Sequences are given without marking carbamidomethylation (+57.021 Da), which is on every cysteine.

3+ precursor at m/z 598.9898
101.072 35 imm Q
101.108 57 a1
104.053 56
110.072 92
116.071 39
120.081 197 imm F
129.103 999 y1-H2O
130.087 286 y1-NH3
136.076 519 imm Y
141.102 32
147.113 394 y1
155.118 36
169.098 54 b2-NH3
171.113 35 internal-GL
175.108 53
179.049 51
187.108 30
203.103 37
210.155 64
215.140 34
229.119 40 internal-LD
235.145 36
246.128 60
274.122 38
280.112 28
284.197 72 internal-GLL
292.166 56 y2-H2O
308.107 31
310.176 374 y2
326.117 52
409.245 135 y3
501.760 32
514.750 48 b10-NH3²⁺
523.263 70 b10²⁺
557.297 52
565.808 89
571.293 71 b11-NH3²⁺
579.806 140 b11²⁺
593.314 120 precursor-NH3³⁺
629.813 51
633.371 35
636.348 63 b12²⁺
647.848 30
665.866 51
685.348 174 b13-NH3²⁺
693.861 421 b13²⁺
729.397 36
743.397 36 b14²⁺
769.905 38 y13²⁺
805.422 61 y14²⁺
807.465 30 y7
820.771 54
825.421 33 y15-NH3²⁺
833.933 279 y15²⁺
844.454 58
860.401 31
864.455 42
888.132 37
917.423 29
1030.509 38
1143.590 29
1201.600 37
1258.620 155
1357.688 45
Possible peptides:
  KGAGERQFNGLLDVYK, 99%
Modified residues: none
Molecular formula: C80H127N23O24
Calculated monoisotopic mass: 1793.9424 Da
Precursor error: +2.9 ppm
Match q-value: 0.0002
Source protein: ADP/ATP translocase (BOX15_Mlig015634g1, A0A267FYQ0)
Location: 154-169
Taxon: Macrostomum lignano
Order not fixed by the main ion series: G4-N9

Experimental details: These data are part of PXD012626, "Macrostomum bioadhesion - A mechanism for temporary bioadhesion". Sample from Macrostomum lignano. Sample conditions: strain: DV1; material: tail tissue; extract: deglycosylated. Protease: Lys-N. The mass spectrometer used was Q Exactive, with HCD as the fragmentation method.